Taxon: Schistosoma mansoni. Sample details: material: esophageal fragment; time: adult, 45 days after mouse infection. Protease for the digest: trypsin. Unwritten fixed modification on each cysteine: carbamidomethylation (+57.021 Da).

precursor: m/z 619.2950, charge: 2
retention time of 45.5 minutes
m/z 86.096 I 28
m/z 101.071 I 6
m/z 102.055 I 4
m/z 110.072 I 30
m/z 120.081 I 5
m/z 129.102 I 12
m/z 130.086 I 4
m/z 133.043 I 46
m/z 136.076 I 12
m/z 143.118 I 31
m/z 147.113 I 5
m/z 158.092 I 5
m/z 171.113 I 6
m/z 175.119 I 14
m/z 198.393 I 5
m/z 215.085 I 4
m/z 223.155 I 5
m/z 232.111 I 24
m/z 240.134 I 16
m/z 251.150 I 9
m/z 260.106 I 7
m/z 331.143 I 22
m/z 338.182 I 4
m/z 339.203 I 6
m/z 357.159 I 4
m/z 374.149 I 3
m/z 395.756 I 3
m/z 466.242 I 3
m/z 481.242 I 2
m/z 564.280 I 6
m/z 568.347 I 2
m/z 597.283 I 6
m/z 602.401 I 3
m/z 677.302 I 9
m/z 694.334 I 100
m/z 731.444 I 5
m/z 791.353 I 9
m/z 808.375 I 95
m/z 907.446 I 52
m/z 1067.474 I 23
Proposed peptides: {"GLCVNPMQYR": "99%"}
PTMs: only the fixed ones
Calculated monoisotopic mass: 1236.5743 Da
Mass error: +0.9 ppm
Explained intensity: 80%
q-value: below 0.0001
Species: Schistosoma mansoni
Annotation: immonium L/I 86.10, immonium Q 101.07, immonium C(cam) 133.04, immonium Y 136.08, a2+ 143.12, y1-NH3+ 158.09, b2+ 171.11, y1+ 175.12, int(CV-CO) 232.11, int(CV) 260.11, b3+ 331.14, y2+ 338.18, int(PMQ) 357.16, int(CVN) 374.15, y3+ 466.24, y4+ 597.28, y5-NH3+ 677.30, y5+ 694.33, y6-NH3+ 791.35, y6+ 808.38, y7+ 907.45, y8+ 1067.47